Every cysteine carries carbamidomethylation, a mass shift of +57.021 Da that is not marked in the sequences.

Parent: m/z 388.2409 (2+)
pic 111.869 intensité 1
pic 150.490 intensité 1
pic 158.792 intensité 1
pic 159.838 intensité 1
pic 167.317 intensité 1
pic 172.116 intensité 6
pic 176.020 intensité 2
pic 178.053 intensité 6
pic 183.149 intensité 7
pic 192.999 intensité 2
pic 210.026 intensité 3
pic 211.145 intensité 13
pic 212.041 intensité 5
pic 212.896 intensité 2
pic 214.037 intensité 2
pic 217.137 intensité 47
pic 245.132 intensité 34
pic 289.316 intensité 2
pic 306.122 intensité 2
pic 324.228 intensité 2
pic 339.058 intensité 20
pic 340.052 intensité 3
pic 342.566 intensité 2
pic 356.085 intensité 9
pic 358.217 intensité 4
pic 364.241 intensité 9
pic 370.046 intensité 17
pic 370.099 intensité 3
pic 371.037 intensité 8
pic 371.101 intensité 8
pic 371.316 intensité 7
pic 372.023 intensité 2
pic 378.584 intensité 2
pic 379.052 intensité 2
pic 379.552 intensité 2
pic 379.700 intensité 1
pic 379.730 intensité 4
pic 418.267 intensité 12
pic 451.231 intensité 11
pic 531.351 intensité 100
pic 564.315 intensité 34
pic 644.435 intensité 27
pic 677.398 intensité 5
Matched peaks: 217.137 is a2 | 245.132 is b2 | 358.217 is b3 | 379.730 is precursor-NH3++ | 418.267 is y4 | 531.351 is y5 | 644.435 is y6
Best match: MLISLAK (favoured, 70%); alternatively none of these (outside chance, 30%)
Measured neutral mass: 774.467 Da

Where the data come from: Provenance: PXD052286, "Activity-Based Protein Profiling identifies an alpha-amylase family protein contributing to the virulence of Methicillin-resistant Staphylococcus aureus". Source species: Staphylococcus aureus. The sample was digested using trypsin. Precursors were fragmented using CID; instrument: LTQ Orbitrap.